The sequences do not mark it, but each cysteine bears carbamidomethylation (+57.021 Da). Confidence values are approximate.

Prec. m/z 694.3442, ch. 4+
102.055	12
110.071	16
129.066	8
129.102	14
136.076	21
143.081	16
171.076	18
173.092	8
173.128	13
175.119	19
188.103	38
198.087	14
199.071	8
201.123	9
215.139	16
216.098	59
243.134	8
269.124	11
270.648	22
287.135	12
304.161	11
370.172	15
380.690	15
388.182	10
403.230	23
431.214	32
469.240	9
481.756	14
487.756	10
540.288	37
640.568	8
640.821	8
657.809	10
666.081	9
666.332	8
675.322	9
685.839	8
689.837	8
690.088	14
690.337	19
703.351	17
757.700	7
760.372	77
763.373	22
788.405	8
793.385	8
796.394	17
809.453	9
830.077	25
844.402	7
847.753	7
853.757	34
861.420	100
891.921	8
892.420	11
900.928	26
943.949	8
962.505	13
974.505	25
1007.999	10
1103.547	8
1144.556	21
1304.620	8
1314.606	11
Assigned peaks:
175.12: y1 +R
304.16: y2 +E
403.23: y3 +V
540.29: y4 +H
270.65: y4^2
703.35: y5 +Y
380.69: y6^2 +G
861.42: y7 +T
431.21: y7^2
974.51: y8 +I
487.76: y8^2
1103.55: y9 +E
1304.62: y12 +GGS
943.95: y17^2
1144.56: y20^2 +SWK
763.37: y20^3
796.39: y21^3 +V
830.08: y22^3 +T
853.76: y23^3 +A
640.57: y23^4
216.10: b2 +NT
287.14: b3 +A
388.18: b4 +T
900.93: b17^2
1008.00: b19^2 +IT
844.40: y7-NH3
198.09: b2-H2O
199.07: b2-NH3
269.12: b3-H2O
370.17: b4-H2O
469.24: b5-H2O
891.92: b17-H2O^2
892.42: b17-NH3^2
188.10: a2
689.84: p-H2O^4
690.09: p-NH3^4
173.09: int. TA
173.13: int. TV-CO
201.12: int. TV
215.14: int. IT
243.13: int. EI
102.06: imm(E)
110.07: imm(H)
136.08: imm(Y)
640.82: y23^4 iso1
690.34: p-NH3^4 iso1
Sequence: NTATVSWKRPVDDGGSEITGYHVER, 99%
Chemical formula: C119H184N36O41
Precursor mass error: +2.1 ppm
Share of listed intensity explained: 77%
Cleavages seen: 15 of 24
Protein: Titin (TTN, Q8WZ42)
Species: Homo sapiens
Order not fixed by the main ion series: N1-T2, S6-K8, R9-D13, G14-S16

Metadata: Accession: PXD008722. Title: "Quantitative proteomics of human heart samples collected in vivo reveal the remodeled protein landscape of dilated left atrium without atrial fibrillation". The biological material was derived from Homo sapiens. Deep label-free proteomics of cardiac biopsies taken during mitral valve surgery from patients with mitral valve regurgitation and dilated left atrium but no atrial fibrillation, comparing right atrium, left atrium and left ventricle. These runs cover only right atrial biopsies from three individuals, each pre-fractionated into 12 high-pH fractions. Experimental condition: material: right atrium biopsy; clinical group: mitral valve regurgitation; fraction: 9. The peptides result from digestion with trypsin. Instrument: Q Exactive, HCD.